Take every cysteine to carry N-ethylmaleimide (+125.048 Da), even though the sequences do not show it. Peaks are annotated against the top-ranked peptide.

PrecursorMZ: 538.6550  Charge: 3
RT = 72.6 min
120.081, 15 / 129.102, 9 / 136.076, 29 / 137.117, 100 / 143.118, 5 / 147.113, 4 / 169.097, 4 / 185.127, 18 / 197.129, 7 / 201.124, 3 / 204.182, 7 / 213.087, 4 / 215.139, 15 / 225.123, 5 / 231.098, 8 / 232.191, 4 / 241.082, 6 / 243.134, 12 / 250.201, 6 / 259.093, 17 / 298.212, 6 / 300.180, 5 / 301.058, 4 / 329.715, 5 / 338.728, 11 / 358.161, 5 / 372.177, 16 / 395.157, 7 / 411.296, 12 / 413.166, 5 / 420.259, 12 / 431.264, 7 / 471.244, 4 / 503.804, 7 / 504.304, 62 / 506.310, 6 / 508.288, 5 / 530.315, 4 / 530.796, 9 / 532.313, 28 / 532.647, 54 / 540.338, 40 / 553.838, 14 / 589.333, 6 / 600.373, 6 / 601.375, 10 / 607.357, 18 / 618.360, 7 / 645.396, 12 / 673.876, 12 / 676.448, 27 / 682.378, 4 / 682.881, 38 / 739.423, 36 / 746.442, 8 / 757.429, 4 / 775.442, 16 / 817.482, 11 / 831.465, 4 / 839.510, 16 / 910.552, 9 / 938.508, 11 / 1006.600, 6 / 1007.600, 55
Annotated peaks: y1 = 185.127, y2 = 298.212, y3 = 411.296, y4 = 540.338, y5 = 676.448, y5(2+) = 338.728, y6 = 839.510, y6(2+) = 420.259, y7 = 910.552, y8 = 1007.600, y8(2+) = 504.304, y9(2+) = 553.838, y10(2+) = 618.360, y11(2+) = 682.881, y12(2+) = 739.423, b2 = 250.201, b4 = 508.288, b5 = 607.357, b7 = 775.442, b8 = 938.508, y11-H2O(2+) = 673.876, b2-H2O = 232.191, b7-H2O = 757.429, p-H2O(3+) = 532.647, int. PA = 169.097, int. VP = 197.129, int. LE-CO = 215.139, int. LE-H2O = 225.123, int. EE-CO = 231.098, int. EE-H2O = 241.082, int. LE = 243.134, int. EE = 259.093, int. YK[+8.0142] = 300.180, int. EEV = 358.161, int. LEE = 372.177, int. LEEV = 471.244, Imm-Y = 136.076
Plausible peptides:
1) K[+8.0142]LEEVPAYK[+8.0142]EILR[+10.0083] (prob. 99%)
Modifications: a heavy SILAC label on K1, a heavy SILAC label on K9 and a heavy SILAC label on R13
Calculated monoisotopic mass: 1612.9399 Da
Backbone bonds with an ion: 12 of 12
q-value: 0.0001
From protein: GH11341p (Rpn5, Q9V3Z4)
Residues: 342-354
Neutral mass: 1612.943 Da

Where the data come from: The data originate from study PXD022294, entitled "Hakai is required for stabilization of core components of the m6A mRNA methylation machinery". Species: Drosophila melanogaster. Experimental condition: strain: S2R+; material: cells; silac mix: Hakai knockdown (heavy) vs lacZ control knockdown (light), forward. Enzyme used for proteolysis: trypsin. Instrument used: Q Exactive Plus. Fragmentation used: HCD.